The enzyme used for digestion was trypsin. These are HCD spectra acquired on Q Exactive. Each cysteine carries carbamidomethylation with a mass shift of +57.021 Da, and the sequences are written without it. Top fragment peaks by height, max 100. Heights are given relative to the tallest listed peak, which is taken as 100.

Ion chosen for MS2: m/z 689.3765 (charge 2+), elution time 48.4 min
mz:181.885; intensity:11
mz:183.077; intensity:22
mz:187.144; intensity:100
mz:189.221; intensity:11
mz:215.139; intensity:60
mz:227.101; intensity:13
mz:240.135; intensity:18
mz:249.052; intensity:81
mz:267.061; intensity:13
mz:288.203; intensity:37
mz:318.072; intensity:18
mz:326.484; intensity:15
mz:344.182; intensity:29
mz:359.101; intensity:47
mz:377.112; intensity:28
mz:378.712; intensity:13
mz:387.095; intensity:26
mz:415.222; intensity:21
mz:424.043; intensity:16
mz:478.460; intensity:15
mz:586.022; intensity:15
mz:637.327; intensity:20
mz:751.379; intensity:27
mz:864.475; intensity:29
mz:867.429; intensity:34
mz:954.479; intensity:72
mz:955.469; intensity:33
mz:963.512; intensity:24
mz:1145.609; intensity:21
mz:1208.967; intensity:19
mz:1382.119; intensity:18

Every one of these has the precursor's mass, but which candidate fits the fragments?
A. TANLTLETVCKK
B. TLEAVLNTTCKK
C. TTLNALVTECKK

TLEAVLNTTCKK, listed as B. The b and y ions that match come to 0 for A, 7 for B and 0 for C.

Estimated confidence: 99%
Peak identities: 187.144 a2; 215.139 b2; 344.182 b3; 415.222 b4; 637.327 y5; 751.379 y6; 864.475 y7; 963.512 y8; 1145.609 y10-H2O